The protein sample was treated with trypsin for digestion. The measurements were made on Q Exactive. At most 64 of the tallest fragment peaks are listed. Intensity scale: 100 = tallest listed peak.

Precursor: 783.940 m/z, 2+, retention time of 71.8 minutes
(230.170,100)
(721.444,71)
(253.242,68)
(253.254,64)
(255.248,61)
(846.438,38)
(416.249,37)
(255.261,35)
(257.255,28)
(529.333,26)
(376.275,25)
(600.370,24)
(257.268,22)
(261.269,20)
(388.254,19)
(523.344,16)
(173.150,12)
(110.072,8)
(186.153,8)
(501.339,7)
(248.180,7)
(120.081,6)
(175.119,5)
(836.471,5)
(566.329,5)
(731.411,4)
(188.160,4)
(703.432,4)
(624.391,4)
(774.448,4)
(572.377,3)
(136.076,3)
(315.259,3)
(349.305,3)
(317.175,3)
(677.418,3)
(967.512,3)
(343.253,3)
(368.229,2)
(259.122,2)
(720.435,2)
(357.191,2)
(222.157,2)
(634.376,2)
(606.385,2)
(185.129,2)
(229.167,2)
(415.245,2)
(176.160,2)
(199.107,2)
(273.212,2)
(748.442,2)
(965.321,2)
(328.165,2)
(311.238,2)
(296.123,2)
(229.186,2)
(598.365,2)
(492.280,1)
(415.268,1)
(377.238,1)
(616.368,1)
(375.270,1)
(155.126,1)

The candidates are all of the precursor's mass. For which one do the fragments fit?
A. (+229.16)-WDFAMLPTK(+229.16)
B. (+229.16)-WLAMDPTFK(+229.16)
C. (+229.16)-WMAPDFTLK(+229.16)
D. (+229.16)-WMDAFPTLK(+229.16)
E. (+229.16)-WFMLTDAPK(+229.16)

Option B: (+229.16)-WLAMDPTFK(+229.16).

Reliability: 99%
Peak assignments: [(376.275, "y1"), (523.344, "y2"), (624.391, "y3"), (721.444, "y4"), (836.471, "y5"), (967.512, "y6"), (416.249, "b1"), (529.333, "b2"), (600.370, "b3"), (731.411, "b4"), (846.438, "b5"), (606.385, "y3-H2O"), (703.432, "y4-H2O"), (388.254, "a1"), (501.339, "a2"), (572.377, "a3"), (120.081, "immonium F"), (230.170, "intact tag")]